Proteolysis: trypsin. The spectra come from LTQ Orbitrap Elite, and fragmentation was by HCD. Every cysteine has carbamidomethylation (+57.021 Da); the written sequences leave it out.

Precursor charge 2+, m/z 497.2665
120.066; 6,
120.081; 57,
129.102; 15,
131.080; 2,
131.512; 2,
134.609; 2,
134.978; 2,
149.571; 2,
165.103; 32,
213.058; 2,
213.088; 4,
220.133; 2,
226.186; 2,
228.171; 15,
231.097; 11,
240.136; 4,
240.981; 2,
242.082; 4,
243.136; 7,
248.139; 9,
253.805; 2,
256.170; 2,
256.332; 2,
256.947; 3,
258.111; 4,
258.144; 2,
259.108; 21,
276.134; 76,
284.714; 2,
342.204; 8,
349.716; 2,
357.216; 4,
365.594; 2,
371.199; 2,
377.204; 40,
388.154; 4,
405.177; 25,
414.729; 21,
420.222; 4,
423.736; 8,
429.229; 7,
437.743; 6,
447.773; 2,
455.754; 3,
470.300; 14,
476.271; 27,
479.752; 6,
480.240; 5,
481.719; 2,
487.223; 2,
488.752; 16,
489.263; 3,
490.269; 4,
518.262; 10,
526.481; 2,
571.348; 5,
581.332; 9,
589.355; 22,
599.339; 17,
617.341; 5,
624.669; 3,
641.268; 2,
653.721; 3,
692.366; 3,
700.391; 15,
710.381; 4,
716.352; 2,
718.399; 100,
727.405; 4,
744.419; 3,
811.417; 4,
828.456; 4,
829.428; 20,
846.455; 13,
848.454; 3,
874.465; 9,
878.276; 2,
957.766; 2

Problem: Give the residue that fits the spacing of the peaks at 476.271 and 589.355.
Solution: Observed difference: 113.084. Matching residue: leucine or isoleucine (L/I). Residue mass: 113.084.

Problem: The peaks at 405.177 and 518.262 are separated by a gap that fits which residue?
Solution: For a gap of 113.085, the match is leucine or isoleucine (L/I), with residue mass 113.084.

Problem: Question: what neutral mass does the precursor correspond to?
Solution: (m/z − 1.00728) × 2 = 992.518 Da.

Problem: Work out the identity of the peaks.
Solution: 120.066 is y1, 120.081 is Imm-F, 228.171 is VK internal, 231.097 is y2-18, 240.136 is KE-18 internal, 243.136 is EI internal, 248.139 is a2, 258.111 is QE internal, 258.144 is KE internal, 259.108 is b2-17, 276.134 is b2, 342.204 is EIV internal, 357.216 is VKE internal, 377.204 is y3, 388.154 is b3-17, 405.177 is b3, 414.729 is y7-18^2+, 423.736 is y7^2+, 429.229 is b7-17^2+, 437.743 is b7^2+, 470.300 is EIVK internal, 476.271 is y4, 488.752 is precursor-17^2+, 490.269 is a4, 518.262 is b4, 571.348 is y5-18, 589.355 is y5, 617.341 is b5, 700.391 is y6-18, 718.399 is y6, 727.405 is b6-18, 828.456 is y7-18, 829.428 is y7-17, 846.455 is y7, 874.465 is b7

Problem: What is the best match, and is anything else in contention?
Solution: FQEIVKET [99%]

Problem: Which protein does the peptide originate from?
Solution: Elongation factor 1-alpha (TEF1, P02994), residues 165 to 172.

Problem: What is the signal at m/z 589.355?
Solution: mz=589.355; ion=y5; description=the last 5 residues (IVKET), charge 1+